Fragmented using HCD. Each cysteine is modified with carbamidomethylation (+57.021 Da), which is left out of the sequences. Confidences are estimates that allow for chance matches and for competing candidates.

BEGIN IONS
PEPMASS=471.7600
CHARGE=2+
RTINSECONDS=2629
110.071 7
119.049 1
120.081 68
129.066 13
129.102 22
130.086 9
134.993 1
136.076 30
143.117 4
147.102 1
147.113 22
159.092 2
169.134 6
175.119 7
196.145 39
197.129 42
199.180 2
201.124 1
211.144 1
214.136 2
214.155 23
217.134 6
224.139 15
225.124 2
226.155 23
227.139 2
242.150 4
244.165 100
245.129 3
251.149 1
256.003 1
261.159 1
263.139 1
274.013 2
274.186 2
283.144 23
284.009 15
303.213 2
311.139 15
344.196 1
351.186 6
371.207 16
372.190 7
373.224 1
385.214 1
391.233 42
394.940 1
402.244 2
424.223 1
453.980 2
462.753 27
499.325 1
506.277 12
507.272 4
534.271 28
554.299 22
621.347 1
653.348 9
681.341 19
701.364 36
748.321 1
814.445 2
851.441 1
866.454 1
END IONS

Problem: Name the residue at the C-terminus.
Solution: Lysine, written K.

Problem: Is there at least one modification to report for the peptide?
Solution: Negative.

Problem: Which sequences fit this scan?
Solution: QIFYFPK - firm, 99%

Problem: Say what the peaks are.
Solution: imm F (120.081), y1-H2O (129.102), y1-NH3 (130.086), imm Y (136.076), y1 (147.113), a2 (214.155), int. FP-CO (217.134), b2-H2O (224.139), b2-NH3 (225.124), y2-H2O (226.155), y2-NH3 (227.139), b2 (242.150), y2 (244.165), int. FP (245.129), int. IF (261.159), int. FY-CO (283.144), int. FY (311.139), y5(2+) (351.186), b3-H2O (371.207), b3-NH3 (372.190), y3-H2O (373.224), y3 (391.233), int. IFY (424.223), precursor-H2O(2+) (462.753), b4-H2O (534.271), y4 (554.299), b5-H2O (681.341), y5 (701.364), y6 (814.445)

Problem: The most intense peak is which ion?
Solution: The peak at m/z 244.165 is the ion y2, which here means the last 2 residues (PK), charge 1+.